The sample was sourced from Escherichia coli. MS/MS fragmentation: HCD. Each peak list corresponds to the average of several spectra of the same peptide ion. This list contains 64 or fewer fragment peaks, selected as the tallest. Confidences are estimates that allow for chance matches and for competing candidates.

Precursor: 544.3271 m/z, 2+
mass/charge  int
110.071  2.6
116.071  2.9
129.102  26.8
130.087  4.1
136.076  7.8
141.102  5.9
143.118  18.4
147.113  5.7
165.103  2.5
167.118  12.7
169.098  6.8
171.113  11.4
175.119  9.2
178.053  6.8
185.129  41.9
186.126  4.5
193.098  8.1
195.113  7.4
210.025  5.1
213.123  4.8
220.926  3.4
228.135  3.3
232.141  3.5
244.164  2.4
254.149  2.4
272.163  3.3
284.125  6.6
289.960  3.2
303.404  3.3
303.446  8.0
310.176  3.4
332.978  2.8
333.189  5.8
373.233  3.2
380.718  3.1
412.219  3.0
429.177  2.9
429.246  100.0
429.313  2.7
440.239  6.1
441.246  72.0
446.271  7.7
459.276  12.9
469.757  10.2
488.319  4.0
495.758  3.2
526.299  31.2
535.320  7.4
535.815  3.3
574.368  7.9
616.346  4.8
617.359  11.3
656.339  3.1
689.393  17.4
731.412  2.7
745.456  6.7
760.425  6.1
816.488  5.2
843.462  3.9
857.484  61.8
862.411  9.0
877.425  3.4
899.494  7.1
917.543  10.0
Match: AVTAKEVITR (0.99)
Calculated mass: 1086.6397 Da; Explained intensity: 16%; Residues whose order the peaks leave open: A1-V2, V7-T9
Peak annotations:
mz,ion
175.119,y1
488.319,y4
617.359,y5
745.456,y6
373.233,y6^2
816.488,y7
917.543,y8
459.276,y8^2
171.113,b2
272.163,b3
254.149,b3-H2O
143.118,a2
244.164,a3
535.320,prec-H2O^2
535.815,prec-NH3^2